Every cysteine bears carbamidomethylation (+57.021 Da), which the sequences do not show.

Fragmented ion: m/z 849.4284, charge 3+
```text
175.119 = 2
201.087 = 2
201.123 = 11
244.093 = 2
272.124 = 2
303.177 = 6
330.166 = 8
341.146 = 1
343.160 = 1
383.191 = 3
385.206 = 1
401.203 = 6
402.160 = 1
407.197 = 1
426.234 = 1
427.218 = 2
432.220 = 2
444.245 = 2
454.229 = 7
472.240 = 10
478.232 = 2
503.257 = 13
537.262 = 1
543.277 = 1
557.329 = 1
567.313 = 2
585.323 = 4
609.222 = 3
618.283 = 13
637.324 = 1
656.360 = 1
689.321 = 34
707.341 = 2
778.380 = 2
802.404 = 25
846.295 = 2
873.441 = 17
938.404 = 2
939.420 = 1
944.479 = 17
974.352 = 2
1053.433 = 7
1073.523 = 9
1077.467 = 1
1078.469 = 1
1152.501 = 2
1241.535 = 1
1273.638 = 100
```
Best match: SEIGNVKKQCADLETAIADAEQR
Estimated confidence: fairly confident
Modified residues: only the fixed ones | Elemental formula: C104H176N32O40S | Error: +7.5 ppm | Bonds covered: 9 of 22 | Source protein: Keratin, type II cytoskeletal 72 (KRT72, Q14CN4) | Location: 355-377 | Organism: Homo sapiens | Measured neutral mass: 2545.263 Da | Residues whose order the peaks leave open: S1-I3, G4-T15
Ions assigned: 175.119 (y1), 303.177 (y2), 432.220 (y3), 503.257 (y4), 618.283 (y5), 689.321 (y6), 802.404 (y7), 873.441 (y8), 330.166 (b3), 778.380 (b14-NH3²⁺)

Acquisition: Taxonomy: Homo sapiens. The sample: run type: fraction series; strain: Hep3B; material: cells; health: hepatocellular carcinoma; method: Q Exactive, data-dependent LC-MS/MS; fraction: fraction 19. Fragmentation was carried out by HCD.